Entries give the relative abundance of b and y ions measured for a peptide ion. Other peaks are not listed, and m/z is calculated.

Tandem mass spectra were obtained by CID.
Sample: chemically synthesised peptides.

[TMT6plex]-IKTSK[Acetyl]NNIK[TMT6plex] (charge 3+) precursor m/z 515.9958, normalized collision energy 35
<pre>
330.218 <20> b4++
343.254 <10> b1
359.226 <60> y4++
376.276 <999> y1
415.271 <150> b5++
444.279 <160> y5++
471.349 <190> b2
472.292 <260> b6++
487.795 <90> y6++
489.360 <400> y2
529.314 <250> b7++
538.319 <70> y7++
572.397 <120> b3
585.856 <589> b8++
602.367 <20> y8++
603.403 <210> y3
659.429 <130> b4
717.446 <240> y4
829.534 <80> b5
887.551 <10> y5
943.577 <10> b6
</pre>

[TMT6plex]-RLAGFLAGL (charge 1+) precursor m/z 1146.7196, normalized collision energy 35
<pre>
386.271 <300> b1
499.355 <100> b2
570.393 <130> b3
627.414 <150> b4
761.456 <80> y8
774.482 <240> b5
887.566 <430> b6
958.604 <579> b7
1015.625 <999> b8
</pre>

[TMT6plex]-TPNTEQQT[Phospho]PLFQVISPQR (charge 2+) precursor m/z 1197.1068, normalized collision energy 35
<pre>
400.230 <90> y3
487.262 <180> y4
542.314 <50> b3
544.317 <10> y9++
592.843 <20> y10++
600.346 <90> y5
643.361 <50> b4
683.350 <20> y11++
699.415 <140> y6
747.379 <10> y12++
772.404 <190> b5
811.409 <240> y13++
827.473 <210> y7
875.930 <10> y14++
900.462 <130> b6
926.454 <20> y15++
974.542 <250> y8
983.475 <240> y16++
1028.521 <160> b7
1032.001 <60> y17++
1087.626 <80> y9
1184.679 <999> y10
1209.535 <10> b8
1306.588 <10> b9
1365.693 <50> y11
1419.672 <70> b10
1493.751 <10> y12
1566.740 <40> b11
1694.799 <40> b12
1793.867 <20> b13
1851.900 <20> y15
1906.951 <80> b14
1965.943 <100> y16
1993.983 <10> b15
</pre>

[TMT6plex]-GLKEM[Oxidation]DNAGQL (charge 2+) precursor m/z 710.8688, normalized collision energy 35
<pre>
260.160 <42> y2
287.192 <21> b1
317.182 <32> y3
388.219 <11> y4
400.276 <106> b2
402.728 <11> b5++
460.241 <42> b6++
502.262 <74> y5
511.235 <21> y9++
517.263 <53> b7++
528.371 <202> b3
552.781 <181> b8++
567.777 <42> y10++
581.292 <149> b9++
617.289 <85> y6
645.321 <999> b10++
657.413 <170> b4
764.324 <42> y7
804.449 <85> b5
893.367 <42> y8
919.476 <202> b6
1021.462 <11> y9
1033.519 <96> b7
1104.556 <117> b8
1161.577 <106> b9
</pre>

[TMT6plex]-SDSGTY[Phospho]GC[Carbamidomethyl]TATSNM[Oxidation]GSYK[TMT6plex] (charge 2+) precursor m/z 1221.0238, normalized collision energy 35
<pre>
376.276 <100> y1
432.229 <370> b2
519.261 <110> b3
539.339 <60> y2
576.283 <30> b4
626.371 <30> y3
677.330 <30> b5
683.393 <190> y4
732.837 <30> y11++
830.428 <70> y5
920.360 <60> b6
933.386 <40> y14++
944.471 <100> y6
977.381 <30> b7
1031.503 <100> y7
1062.926 <80> y17++
1132.551 <240> y8
1137.412 <100> b8
1203.588 <999> y9
1238.460 <30> b9
1304.635 <80> y10
1309.497 <100> b10
1410.545 <50> b11
1464.666 <40> y11
1497.577 <30> b12
1521.688 <100> y12
1611.620 <50> b13
1758.655 <20> b14
1764.717 <30> y13
1865.765 <20> y14
1922.786 <40> y15
</pre>

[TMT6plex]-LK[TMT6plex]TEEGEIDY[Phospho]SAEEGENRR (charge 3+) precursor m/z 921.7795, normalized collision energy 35
<pre>
530.326 <10> b5++
623.358 <20> b7++
631.327 <10> y5
645.759 <30> y10++
679.900 <10> b8++
737.414 <60> b9++
760.370 <10> y6
852.847 <20> y14++
889.412 <999> y7
902.445 <10> b11++
1002.484 <10> b13++
1059.645 <10> b5
1067.006 <20> b14++
1245.709 <20> b7
1290.511 <10> y10
1473.820 <20> b9
</pre>

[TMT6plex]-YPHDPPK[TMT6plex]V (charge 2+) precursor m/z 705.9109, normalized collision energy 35
<pre>
393.234 <130> b1
475.344 <30> y2
509.798 <30> y7++
572.397 <20> y3
627.345 <30> b3
647.371 <30> b7++
669.450 <999> y4
742.372 <859> b4
784.477 <20> y5
1018.588 <110> y7
</pre>

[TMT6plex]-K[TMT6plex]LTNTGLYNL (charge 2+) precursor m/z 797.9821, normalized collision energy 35
<pre>
409.208 <20> y3
508.829 <102> b5++
537.340 <449> b6++
587.428 <82> b1
593.882 <999> b7++
675.413 <632> b8++
700.512 <61> b2
732.435 <693> b9++
801.560 <20> b3
915.603 <82> b4
1016.650 <41> b5
1073.672 <61> b6
1186.756 <163> b7
1349.819 <61> b8
</pre>

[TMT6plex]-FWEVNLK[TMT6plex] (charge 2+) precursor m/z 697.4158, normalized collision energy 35
<pre>
376.276 <659> y1
377.239 <609> b1
489.360 <360> y2
509.300 <20> y6++
563.318 <450> b2
603.403 <639> y3
692.361 <210> b3
702.471 <390> y4
791.429 <370> b4
831.514 <480> y5
905.472 <340> b5
1017.593 <999> y6
1018.556 <669> b6
</pre>

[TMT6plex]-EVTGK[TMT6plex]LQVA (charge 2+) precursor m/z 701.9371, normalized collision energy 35
<pre>
359.213 <130> b1
430.266 <40> y4
458.281 <110> b2
473.300 <20> y7++
487.308 <140> b5++
522.834 <50> y8++
543.850 <230> b6++
559.329 <60> b3
607.879 <999> b7++
616.350 <90> b4
657.413 <629> b8++
787.524 <20> y5
844.545 <100> y6
945.593 <160> y7
973.608 <30> b5
1044.661 <160> y8
1086.692 <30> b6
</pre>

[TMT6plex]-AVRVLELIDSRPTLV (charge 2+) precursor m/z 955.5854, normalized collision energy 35
<pre>
301.207 <20> b1
400.276 <20> b2
429.271 <20> y4
556.377 <40> b3
571.824 <60> y10++
585.372 <10> y5
619.887 <60> b9++
628.366 <80> y11++
655.445 <20> b4
663.403 <10> b10++
672.404 <899> y6
741.454 <310> b11++
755.951 <90> y13++
768.529 <20> b5
787.431 <30> y7
805.485 <20> y14++
840.504 <50> b13++
897.046 <120> b14++
897.572 <200> b6
1010.656 <20> b7
1013.599 <60> y9
1123.740 <30> b8
1238.767 <999> b9
1255.726 <10> y11
1354.794 <20> y12
</pre>

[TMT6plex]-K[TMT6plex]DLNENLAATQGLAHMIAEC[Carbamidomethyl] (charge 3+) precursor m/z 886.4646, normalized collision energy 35
<pre>
308.091 <10> y2
351.731 <83> b2++
379.128 <42> y3
408.273 <10> b3++
465.295 <31> b4++
492.212 <10> y4
529.816 <73> b5++
586.837 <187> b6++
587.428 <94> b1
623.253 <42> y5
643.379 <187> b7++
651.302 <31> y12++
678.898 <562> b8++
702.455 <31> b2
714.417 <344> b9++
743.363 <42> y14++
760.312 <999> y6
764.940 <281> b10++
800.385 <10> y15++
815.539 <21> b3
828.970 <146> b11++
831.349 <62> y7
857.480 <167> b12++
864.906 <10> y16++
914.022 <302> b13++
929.582 <10> b4
944.433 <21> y8
949.541 <572> b14++
1001.454 <94> y9
1018.070 <208> b15++
1058.625 <21> b5
1083.591 <104> b16++
1129.513 <21> y10
1140.133 <604> b17++
1172.668 <21> b6
1175.651 <333> b18++
1230.561 <73> y11
1240.173 <312> b19++
1285.752 <21> b7
1301.598 <62> y12
1356.789 <31> b8
1372.635 <52> y13
1427.826 <21> b9
</pre>